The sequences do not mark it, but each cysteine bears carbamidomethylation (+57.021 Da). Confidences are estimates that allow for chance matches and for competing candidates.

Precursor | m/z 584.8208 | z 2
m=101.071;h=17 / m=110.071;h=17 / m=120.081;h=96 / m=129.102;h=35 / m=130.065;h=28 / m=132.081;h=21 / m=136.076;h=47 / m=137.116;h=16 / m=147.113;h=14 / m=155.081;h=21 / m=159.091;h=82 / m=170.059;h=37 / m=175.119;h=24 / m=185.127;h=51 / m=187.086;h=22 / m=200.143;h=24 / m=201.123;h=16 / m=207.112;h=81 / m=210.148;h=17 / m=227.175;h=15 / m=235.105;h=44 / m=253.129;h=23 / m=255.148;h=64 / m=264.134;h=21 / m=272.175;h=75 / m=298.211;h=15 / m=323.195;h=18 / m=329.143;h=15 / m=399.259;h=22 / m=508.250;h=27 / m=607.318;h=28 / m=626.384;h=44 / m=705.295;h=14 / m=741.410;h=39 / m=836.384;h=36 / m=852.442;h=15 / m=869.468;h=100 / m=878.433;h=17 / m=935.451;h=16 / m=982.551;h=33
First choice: WLQDNLTLR[Label:13C(6)15N(4)] (0.99)
Chemical formula: C46[13C]6H83N11[15N]4O15; Calculated monoisotopic mass: 1167.6276 Da; Explained intensity: 37%; Protein's organism: Homo sapiens
Peaks accounted for: 185.127 y1, 298.211 y2, 399.259 y3, 626.384 y5, 741.410 y6, 869.468 y7, 982.551 y8, 852.442 y7-NH3, 272.175 a2, 101.071 imm(Q), 159.091 imm(W)

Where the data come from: Sampled organism(s): Homo sapiens. Recorded for this sample: strain: HEK293T; material: nuclear extract pull-down; extract: mononucleosome pull-down, in-gel digest; bait: H2AK119ub1 mononucleosome and unmodified H2A mononucleosome mixed. The digesting enzyme was trypsin. Fragmentation: HCD; instrument: Q Exactive.